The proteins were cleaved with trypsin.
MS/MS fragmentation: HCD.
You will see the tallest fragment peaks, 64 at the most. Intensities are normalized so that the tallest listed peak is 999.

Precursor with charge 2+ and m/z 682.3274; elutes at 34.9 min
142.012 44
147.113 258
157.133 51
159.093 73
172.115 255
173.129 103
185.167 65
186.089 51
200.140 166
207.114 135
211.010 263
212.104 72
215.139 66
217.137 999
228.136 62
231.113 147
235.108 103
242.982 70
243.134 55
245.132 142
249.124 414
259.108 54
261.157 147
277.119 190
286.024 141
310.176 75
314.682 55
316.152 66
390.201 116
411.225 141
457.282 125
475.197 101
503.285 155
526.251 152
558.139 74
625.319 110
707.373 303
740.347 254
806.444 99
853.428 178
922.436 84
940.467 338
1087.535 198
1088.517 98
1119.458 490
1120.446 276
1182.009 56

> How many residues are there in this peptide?
Number of residues: 11.

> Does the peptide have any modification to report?
No, there is none to report.

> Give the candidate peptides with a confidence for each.
1) EFFSLDVDTYK (confidence 0.99)

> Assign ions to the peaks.
249.124 (a2), 940.467 (y8), 147.113 (y1), 740.347 (y6), 1087.535 (y9), 277.119 (b2), 853.428 (y7), 526.251 (y4), 411.225 (y3), 625.319 (y5), 310.176 (y2), 316.152 (internal SLD), 259.108 (b2-H2O)

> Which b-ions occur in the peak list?
b2.

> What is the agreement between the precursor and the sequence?
Error in ppm: +4.3 (calculated m/z 682.3245).

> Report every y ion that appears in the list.
y1, y2, y3, y4, y5, y6, y7, y8 and y9.